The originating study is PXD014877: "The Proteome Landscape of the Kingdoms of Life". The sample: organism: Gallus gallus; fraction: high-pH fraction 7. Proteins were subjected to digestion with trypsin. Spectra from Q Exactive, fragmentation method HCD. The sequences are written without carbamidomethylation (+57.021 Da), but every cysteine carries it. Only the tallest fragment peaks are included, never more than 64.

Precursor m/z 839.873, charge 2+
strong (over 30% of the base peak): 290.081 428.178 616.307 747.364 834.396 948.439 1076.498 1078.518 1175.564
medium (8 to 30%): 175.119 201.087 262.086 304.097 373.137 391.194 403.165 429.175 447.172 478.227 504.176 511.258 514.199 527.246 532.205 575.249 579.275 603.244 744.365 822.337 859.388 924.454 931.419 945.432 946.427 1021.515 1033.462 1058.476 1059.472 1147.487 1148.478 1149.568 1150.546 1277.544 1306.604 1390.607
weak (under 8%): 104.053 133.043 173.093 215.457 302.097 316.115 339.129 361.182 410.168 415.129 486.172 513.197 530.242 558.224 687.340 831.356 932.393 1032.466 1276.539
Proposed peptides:
1. AEN(+0.98)GMVQNSPATSSER 99%
Mods: deamidation on N3 | Intensity explained: 53% | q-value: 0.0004 | Protein's organism: Gallus gallus | Neutral mass: 1677.731 Da | Order taken from the database: A1-E2, P10-A11, S14-E15
Fragment assignments:
  1076.498 y10
  747.364 y7
  948.439 y9
  1175.564 y11
  834.396 y8
  403.165 int N(+0.98)GMV
  1059.472 y10-NH3
  175.119 y1
  304.097 int N(+0.98)GM
  504.176 b5
  478.227 y4
  201.087 b2
  603.244 b6
  579.275 y5
  575.249 a6
  391.194 y3
  931.419 y9-NH3
  1306.604 y12
  373.137 b4
  302.097 int EN(+0.98)G
  173.093 a2
  831.356 prec-NH3++
  316.115 b3
  104.053 imm M
  530.242 y10-NH3++